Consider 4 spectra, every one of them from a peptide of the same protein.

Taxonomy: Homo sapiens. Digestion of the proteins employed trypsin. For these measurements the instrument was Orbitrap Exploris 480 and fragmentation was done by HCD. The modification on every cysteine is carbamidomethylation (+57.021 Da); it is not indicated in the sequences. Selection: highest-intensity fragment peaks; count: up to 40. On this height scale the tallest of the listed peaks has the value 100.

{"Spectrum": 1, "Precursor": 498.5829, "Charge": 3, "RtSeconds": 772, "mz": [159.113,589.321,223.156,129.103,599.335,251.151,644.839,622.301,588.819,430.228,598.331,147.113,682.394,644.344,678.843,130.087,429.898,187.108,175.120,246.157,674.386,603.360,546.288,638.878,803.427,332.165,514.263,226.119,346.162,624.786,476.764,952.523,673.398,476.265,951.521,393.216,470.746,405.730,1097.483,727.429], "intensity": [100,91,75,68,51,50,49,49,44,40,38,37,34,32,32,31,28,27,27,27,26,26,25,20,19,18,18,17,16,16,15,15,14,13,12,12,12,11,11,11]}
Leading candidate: HISESHEKGENVK
Confidence: almost certain, 99%
Marked peaks:
223.156 a2+
129.103 y1-H2O+
251.151 b2+
622.301 y11++
147.113 y1+
678.843 y12++
130.087 y1-NH3+
674.386 y6+
546.288 y5+
803.427 y7+
514.263 y9++
346.162 b6++
624.786 b11++
393.216 y7-H2O++
470.746 y8++

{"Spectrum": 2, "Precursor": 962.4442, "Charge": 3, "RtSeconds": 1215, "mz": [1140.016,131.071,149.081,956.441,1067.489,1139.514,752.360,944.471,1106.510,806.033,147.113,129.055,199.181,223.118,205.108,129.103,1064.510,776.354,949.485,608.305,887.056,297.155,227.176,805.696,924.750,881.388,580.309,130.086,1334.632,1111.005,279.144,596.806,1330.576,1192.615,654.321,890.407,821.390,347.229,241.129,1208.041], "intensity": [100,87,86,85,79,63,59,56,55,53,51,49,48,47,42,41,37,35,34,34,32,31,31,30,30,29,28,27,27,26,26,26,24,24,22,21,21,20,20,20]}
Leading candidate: ILEDHGSPAGEIDDEDKDKDETETVK
Confidence: almost certain, 99%
Marked peaks:
1140.016 y21++ isotope
956.441 p-H2O+++
1067.489 y19++
1139.514 y21++
752.360 b7+
1106.510 b11+
147.113 y1+
199.181 a2+
129.103 y1-H2O+
1064.510 y9+
776.354 y13++
949.485 y8+
608.305 b5+
887.056 y24+++
227.176 b2+
924.750 y25+++
580.309 a5+
130.086 y1-NH3+
1334.632 b13+
1111.005 y20++
596.806 y10++
1192.615 y10+
654.321 y11++
890.407 y15++
821.390 y7+
347.229 y3+
1208.041 y22++

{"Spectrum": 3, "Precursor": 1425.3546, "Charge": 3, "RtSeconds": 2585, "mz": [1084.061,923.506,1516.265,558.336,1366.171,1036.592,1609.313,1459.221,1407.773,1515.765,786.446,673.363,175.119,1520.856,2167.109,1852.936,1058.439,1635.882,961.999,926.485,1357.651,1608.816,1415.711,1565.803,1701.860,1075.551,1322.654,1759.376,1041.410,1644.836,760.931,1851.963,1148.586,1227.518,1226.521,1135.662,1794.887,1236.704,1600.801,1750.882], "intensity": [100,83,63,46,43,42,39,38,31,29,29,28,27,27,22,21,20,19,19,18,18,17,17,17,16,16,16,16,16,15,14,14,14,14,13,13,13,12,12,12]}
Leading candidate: ISEQNDADNASVLSVSSNFEPFATDDLGNTVIHLDQALAR
Confidence: almost certain, 99%
Marked peaks:
1084.061 y20++
923.506 y8+
1516.265 y28++ isotope
558.336 y5+
1366.171 y25++
1036.592 y9+
1609.313 y30++ isotope
1459.221 y27++
1407.773 y13+
1515.765 y28++
786.446 y7+
673.363 y6+
175.119 y1+
1520.856 y14+
2167.109 y20+
1058.439 b10+
1635.882 y15+
961.999 y18++
926.485 y17++
1357.651 y25-NH3++
1608.816 y30++
1415.711 y26++
1075.551 y20-NH3++
1322.654 y24++
1041.410 b10-NH3+
760.931 y14++
1851.963 y17+
1148.586 y21++
1227.518 b12-NH3+
1226.521 b12-H2O+
1135.662 y10+
1236.704 y11+

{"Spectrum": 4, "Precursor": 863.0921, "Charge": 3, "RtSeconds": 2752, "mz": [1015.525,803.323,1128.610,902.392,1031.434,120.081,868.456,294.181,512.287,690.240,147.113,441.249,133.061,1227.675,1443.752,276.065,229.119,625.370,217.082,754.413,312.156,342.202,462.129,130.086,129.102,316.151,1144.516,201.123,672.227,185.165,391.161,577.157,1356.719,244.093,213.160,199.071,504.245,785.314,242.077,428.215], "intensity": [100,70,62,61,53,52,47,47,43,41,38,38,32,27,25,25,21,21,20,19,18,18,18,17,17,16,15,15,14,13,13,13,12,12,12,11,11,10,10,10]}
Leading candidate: DCGEDLLVEISEVLFNELAFFK
Confidence: almost certain, 99%
Marked peaks:
1015.525 y8+
803.323 b7+
1128.610 y9+
902.392 b8+
1031.434 b9+
120.081 imm. F
868.456 y7+
294.181 y2+
512.287 y4+
690.240 b6+
147.113 y1+
441.249 y3+
1227.675 y10+
1443.752 y12+
276.065 b2+
229.119 DL internal
625.370 y5+
217.082 SE internal
754.413 y6+
342.202 DLL internal
462.129 b4+
130.086 y1-NH3+
129.102 y1-H2O+
316.151 SEV internal
1144.516 b10+
201.123 IS internal
672.227 b6-H2O+
185.165 LV-CO internal
391.161 FNE internal
577.157 b5+
1356.719 y11+
244.093 NE internal
213.160 LV internal
199.071 SE-H2O internal
504.245 LFNE internal
785.314 b7-H2O+
428.215 NELA internal

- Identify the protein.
  Pericentriolar material 1 protein (PCM1, Q15154).